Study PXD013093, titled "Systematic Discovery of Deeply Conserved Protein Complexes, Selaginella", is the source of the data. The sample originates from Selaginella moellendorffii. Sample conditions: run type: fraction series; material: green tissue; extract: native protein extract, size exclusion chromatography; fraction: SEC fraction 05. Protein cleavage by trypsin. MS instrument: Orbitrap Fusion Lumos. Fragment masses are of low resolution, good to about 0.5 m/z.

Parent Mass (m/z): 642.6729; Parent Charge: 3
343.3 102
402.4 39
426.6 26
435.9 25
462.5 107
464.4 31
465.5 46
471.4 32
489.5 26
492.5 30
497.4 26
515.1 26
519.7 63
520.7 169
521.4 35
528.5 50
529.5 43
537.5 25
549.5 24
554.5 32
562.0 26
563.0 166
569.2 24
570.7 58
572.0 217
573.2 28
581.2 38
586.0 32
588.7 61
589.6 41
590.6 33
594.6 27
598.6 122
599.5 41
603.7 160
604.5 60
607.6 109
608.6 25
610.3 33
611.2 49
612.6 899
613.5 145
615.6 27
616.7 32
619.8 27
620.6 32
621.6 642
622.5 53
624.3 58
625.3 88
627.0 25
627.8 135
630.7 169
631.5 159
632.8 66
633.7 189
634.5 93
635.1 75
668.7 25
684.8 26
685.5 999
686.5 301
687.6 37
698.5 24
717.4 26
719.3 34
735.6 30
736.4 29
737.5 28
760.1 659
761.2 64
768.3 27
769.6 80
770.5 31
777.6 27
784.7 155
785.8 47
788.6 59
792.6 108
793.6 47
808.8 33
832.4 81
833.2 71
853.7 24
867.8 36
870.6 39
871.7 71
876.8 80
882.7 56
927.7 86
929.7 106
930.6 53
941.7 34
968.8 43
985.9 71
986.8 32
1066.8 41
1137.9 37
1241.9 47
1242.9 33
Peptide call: RTPDEVATANSVPVNSLR [almost certain, 99%]
Precursor mass error: +0.1 ppm | Bond coverage: 2 of 17 | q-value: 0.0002 | Measured neutral mass: 1924.997 Da | Order taken from the database: R1-S11, P13-R18
What each peak is:
- 685.5: y6+
- 612.6: b12-H2O++
- 621.6: b12++
- 686.5: y6+ isotope
- 572.0: b11++
- 563.0: b11-H2O++
- 784.7: y7+
- 462.5: b9-H2O++
- 343.3: y6++
- 876.8: b17++ or y17-H2O++
- 785.8: y7+ isotope